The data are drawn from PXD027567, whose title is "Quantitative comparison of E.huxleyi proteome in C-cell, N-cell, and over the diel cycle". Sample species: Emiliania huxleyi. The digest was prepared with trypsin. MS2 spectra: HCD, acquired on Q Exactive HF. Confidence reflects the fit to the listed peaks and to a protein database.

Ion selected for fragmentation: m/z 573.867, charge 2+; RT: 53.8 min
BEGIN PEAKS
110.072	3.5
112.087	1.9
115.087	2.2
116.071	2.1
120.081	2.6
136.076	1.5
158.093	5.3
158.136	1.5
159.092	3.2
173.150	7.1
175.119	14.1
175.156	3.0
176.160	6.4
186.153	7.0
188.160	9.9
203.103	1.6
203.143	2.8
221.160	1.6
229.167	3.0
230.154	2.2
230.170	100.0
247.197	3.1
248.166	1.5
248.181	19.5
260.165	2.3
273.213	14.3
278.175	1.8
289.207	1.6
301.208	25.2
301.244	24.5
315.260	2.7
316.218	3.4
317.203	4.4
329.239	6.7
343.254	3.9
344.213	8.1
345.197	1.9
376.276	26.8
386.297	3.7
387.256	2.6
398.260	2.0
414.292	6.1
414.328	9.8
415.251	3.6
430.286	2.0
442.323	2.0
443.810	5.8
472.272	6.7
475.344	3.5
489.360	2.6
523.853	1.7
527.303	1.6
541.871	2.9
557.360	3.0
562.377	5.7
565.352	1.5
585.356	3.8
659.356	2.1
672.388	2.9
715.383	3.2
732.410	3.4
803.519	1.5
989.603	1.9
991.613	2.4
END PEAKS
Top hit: (+229.16)-NAGISVK(+229.16)
Probability correct: 99%
Formula: C45[13C]8H93N11[15N]2O14
Share of listed intensity explained: 41%
Bond coverage: 6 of 6
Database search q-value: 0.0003
Peak annotations:
ion	m/z
intact tag	230.170
y_1	376.276
b_1	344.213
b_3	472.272
y_3	562.377
b_4	585.356
b_2	415.251
y_2	475.344
a_1	316.218
a_4	557.360
b_5	672.388
a_2	387.256
prec-NH3++	565.352
y_6	803.519